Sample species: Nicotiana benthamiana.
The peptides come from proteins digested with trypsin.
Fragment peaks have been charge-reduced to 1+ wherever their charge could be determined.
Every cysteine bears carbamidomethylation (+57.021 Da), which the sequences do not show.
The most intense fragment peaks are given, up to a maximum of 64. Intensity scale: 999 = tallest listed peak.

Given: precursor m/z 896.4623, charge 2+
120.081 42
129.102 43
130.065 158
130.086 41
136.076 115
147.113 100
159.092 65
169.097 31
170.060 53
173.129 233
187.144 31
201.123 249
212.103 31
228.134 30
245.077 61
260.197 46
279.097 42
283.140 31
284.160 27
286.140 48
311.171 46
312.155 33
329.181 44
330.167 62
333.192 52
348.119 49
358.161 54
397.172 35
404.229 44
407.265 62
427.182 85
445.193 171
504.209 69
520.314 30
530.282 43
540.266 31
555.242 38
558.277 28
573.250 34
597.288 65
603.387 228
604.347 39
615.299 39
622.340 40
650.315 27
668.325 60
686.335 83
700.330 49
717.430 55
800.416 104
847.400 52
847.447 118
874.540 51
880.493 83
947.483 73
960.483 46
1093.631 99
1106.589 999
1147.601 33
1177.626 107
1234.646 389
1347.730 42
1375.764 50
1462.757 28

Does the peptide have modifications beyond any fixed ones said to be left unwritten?
No modification to report.

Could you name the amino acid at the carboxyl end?
Lysine [K].

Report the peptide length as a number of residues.
Length: 16 residues.

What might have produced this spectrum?
  SLEDLGAPEYNPVFLK (99%)

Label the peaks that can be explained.
120.081: immonium F, 129.102: y1-H2O, 130.086: y1-NH3, 136.076: immonium Y, 147.113: y1, 169.097: int AP, 173.129: a2, 201.123: b2, 212.103: int NP, 245.077: int ED, 260.197: y2, 286.140: int DLG, 311.171: int NPV, 312.155: b3-H2O, 330.167: b3, 358.161: int LED, 407.265: y3, 427.182: b4-H2O, 445.193: b4, 504.209: int PEYN, 530.282: a5, 540.266: b5-H2O, 558.277: b5, 597.288: b6-H2O, 603.387: y5, 615.299: b6, 668.325: b7-H2O, 686.335: b7, 700.330: int PEYNPV, 717.430: y6, 880.493: y7, 1106.589: y9, 1177.626: y10, 1234.646: y11, 1347.730: y12, 1462.757: y13

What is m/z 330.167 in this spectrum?
The peak at m/z 330.167 comes from b3, that is, the first 3 residues (SLE), charge 1+.

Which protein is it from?
Uncharacterized protein LOC104238430 (LOC104238430, A0A1U7XVU5, Nicotiana sylvestris), residues 444 to 459; number of other genes with the same peptide: 2.